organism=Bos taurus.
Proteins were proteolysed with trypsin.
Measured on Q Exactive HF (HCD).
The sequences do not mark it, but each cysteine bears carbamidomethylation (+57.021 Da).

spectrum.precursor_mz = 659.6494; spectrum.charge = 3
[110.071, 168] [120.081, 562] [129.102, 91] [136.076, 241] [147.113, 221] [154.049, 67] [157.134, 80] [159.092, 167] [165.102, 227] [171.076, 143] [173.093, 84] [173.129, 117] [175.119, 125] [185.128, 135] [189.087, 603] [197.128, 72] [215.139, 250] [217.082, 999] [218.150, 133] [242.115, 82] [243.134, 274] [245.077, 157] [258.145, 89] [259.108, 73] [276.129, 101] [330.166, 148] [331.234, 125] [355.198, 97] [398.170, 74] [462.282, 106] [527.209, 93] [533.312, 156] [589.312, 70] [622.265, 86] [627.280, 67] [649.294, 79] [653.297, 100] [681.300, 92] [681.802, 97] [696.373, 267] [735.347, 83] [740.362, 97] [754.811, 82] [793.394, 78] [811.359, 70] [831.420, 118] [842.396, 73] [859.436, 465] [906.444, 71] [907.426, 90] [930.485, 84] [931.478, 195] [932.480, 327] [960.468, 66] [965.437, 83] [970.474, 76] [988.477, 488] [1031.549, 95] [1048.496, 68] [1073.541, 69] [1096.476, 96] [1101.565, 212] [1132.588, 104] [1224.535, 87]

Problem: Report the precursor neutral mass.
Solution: Taking the proton mass 1.00728 off the m/z and then multiplying by 3 gives 1975.926 Da.

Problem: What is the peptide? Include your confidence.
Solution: FQQLVHQMTELCWEK
How sure: secure, 99%

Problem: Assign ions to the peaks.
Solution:
- Imm-F, 120.081
- y1, 147.113
- Imm-H, 110.071
- Imm-W, 159.092
- y10++ iso1, 681.802
- y8, 1096.476
- y10++, 681.300
- y1-H2O, 129.102
- y2-H2O, 258.145
- y9, 1224.535
- y4, 622.265
- y7, 965.437
- y5, 735.347
- b2-NH3, 259.108
- b13-H2O++, 842.396
Probably co-isolated: SEIEYYAMLAK, charge 2, m/z 659.33; its peaks: b2 217.082, y2 218.150, b3 330.166, y3 331.234, y5 533.312, y6 696.373, y7 859.436, y8 988.477, y9 1101.565